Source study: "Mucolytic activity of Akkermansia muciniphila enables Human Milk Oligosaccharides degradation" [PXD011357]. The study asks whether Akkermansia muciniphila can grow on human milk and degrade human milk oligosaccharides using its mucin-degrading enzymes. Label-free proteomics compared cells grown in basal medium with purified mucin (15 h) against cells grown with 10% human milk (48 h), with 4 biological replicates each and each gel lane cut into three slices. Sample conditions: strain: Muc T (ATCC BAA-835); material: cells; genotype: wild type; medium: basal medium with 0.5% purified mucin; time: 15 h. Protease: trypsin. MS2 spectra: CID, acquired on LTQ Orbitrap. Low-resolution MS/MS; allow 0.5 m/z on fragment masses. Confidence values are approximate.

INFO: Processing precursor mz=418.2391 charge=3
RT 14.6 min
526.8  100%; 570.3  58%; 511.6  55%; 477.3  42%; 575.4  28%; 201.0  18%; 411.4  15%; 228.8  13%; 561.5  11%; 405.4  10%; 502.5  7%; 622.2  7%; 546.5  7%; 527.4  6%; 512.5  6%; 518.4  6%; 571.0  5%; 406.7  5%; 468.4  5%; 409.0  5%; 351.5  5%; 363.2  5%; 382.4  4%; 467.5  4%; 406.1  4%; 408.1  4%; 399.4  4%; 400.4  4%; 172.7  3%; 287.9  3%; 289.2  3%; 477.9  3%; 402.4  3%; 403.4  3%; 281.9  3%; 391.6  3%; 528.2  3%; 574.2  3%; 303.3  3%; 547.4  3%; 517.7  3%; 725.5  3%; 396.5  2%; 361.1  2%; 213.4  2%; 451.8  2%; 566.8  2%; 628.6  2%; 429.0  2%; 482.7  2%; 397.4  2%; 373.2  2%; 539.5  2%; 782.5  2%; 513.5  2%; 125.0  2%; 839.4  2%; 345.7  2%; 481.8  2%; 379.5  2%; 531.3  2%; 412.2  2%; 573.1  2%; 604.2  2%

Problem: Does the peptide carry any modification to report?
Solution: No modifications to list.

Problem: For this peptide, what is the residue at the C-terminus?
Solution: R, that is, arginine.

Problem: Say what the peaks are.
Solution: b2 201.0 | y2 303.3 | b9^2+ or y8-H2O^2+ 411.4 | y9^2+ 477.3 | y10^2+ 526.8 | b6 528.2 | y11-H2O^2+ 561.5 | y11^2+ 570.3 | y6 725.5 | y7 782.5 | y8 839.4

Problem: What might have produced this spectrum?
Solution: LSVNGGPPVEKR, confident

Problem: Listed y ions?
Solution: y2, y6, y7, y8, y9, y10 and y11.

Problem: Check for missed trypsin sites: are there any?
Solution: 1, located after K11.

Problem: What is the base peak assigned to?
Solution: Identity of m/z 526.8: y10^2+ - the last 10 residues (VNGGPPVEKR), charge 2+.

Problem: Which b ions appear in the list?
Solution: b2 and b6.